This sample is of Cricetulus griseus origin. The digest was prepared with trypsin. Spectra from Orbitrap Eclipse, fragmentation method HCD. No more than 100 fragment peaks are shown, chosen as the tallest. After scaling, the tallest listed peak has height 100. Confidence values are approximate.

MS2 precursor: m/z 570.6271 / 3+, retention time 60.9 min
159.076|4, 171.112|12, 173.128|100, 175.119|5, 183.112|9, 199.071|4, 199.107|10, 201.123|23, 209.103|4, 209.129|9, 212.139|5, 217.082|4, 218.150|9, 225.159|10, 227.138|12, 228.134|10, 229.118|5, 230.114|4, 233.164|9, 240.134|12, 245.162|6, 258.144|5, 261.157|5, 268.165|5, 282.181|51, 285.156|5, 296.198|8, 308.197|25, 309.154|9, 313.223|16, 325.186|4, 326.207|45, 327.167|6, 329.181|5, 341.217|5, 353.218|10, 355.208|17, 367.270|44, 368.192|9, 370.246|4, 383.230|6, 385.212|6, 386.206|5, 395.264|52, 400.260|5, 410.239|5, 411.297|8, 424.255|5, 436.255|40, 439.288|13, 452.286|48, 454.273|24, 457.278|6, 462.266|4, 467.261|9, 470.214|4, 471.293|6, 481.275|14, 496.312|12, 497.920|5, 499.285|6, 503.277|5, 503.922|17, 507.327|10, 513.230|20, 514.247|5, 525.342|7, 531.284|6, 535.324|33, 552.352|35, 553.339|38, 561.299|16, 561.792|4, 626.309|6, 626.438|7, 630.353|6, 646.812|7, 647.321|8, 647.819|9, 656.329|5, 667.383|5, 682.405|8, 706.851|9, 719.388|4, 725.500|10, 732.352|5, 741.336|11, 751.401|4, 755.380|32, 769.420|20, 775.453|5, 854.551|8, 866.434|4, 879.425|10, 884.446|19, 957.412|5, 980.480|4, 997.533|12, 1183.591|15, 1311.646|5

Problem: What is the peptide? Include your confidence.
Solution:
* SLPTQGELDSEVVHAK - 99%

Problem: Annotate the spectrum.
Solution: 173.128 (a2), 183.112 (b2-18), 201.123 (b2), 218.150 (y2), 309.154 (PTQ-18 internal), 327.167 (PTQ internal), 355.208 (y3), 385.212 (y7^2), 454.273 (y4), 503.922 (y14^3), 513.230 (PTQGE internal), 553.339 (y5), 626.309 (PTQGEL internal), 647.321 (y12-18^2), 647.819 (y12-17^2), 656.329 (y12^2), 706.851 (y13^2), 751.401 (y7-18), 755.380 (y14^2), 769.420 (y7), 866.434 (y8-18), 884.446 (y8), 997.533 (y9), 1183.591 (y11), 1311.646 (y12)